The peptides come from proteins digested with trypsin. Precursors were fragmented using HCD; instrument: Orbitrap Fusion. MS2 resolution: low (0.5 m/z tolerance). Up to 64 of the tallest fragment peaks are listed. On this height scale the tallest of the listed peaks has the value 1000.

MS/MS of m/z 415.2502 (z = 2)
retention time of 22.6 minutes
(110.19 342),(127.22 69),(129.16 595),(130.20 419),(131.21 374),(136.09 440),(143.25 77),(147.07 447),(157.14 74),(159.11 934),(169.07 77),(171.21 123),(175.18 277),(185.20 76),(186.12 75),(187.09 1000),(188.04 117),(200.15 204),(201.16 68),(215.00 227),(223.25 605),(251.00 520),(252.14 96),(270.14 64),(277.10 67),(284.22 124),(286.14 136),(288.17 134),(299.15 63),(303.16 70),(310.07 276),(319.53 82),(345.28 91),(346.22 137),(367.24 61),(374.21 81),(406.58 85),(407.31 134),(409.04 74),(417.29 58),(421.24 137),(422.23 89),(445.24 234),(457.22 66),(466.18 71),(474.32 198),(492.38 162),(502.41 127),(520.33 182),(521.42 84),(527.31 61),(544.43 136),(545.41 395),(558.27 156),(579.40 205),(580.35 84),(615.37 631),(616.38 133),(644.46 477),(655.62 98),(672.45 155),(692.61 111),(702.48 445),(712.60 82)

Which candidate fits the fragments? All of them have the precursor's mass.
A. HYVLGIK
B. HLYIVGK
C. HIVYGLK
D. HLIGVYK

D, peptide HLIGVYK. The b and y ions that match come to 3 for A, 6 for B, 5 for C and 9 for D.

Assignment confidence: 99%
Labelled peaks: {"y(1)+": 147.07, "y(2)+": 310.07, "y(3)+": 409.04, "y(4)+": 466.18, "y(5)+": 579.40, "b(2)+": 251.00, "b(4)+": 421.24, "b(5)+": 520.33, "y(1)-H2O+": 129.16, "b(3)-H2O+": 346.22, "b(5)-H2O+": 502.41, "a(2)+": 223.25, "imm. Y": 136.09, "b(5)+ isotope": 521.42, "y(5)+ isotope": 580.35}